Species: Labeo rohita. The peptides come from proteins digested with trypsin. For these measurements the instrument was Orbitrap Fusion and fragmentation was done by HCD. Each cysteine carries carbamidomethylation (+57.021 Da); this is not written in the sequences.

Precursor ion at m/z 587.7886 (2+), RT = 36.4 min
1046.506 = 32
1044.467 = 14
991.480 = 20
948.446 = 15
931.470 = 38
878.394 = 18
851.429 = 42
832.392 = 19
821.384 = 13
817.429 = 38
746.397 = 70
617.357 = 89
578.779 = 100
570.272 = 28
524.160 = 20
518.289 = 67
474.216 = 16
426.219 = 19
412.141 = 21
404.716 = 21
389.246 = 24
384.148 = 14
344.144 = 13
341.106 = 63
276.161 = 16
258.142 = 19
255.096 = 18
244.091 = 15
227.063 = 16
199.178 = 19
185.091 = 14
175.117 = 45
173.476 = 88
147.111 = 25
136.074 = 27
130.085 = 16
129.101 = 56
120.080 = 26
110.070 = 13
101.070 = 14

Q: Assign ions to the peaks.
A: 175.117 -> y1 +R | 276.161 -> y2 +T | 389.246 -> y3 +I | 518.289 -> y4 +E | 617.357 -> y5 +V | 746.397 -> y6 +E | 817.429 -> y7 +A | 931.470 -> y8 +N | 1046.506 -> y9 +D | 244.091 -> b2 +QD | 227.063 -> b2-NH3 | 341.106 -> b3-NH3 | 412.141 -> b4-NH3 | 101.070 -> a1 | 578.779 -> parent-H2O^2

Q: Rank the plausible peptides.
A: QDNAEVEITR
Probability: 99%

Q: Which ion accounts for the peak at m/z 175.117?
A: Identity of m/z 175.117: y1 - the last residue (R), charge 1+.